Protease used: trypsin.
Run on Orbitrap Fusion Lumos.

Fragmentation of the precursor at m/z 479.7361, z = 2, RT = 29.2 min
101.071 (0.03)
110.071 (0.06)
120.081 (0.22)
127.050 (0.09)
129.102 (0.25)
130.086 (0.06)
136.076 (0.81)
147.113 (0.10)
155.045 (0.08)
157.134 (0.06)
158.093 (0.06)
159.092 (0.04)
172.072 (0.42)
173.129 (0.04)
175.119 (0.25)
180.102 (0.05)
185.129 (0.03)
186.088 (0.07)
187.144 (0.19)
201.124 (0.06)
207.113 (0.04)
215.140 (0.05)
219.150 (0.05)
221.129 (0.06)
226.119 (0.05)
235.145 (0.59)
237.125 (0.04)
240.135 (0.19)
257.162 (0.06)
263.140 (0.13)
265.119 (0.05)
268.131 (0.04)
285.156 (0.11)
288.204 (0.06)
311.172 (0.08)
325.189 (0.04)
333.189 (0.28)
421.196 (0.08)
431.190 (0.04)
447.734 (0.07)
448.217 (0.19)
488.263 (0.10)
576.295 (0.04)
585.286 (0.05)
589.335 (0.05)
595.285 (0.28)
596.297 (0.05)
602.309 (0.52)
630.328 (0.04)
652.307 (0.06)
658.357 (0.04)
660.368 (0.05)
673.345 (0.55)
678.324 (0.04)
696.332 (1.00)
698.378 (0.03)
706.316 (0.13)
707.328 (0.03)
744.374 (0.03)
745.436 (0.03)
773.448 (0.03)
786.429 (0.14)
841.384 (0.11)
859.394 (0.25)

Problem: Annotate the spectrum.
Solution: 120.081: immonium F | 136.076: immonium Y | 158.093: y1-NH3 | 175.119: y1 | 235.145: a2 | 237.125: internal YT-CO | 263.140: b2 | 265.119: internal YT | 333.189: y3 | 421.196: y7-H2O^2 | 431.190: y4-NH3 | 448.217: y4 | 595.285: y5 | 678.324: y6-H2O | 696.332: y6 | 841.384: y7-H2O | 859.394: y7

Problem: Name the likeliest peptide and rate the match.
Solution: VYTFN(deam)SAR (prob. 0.99)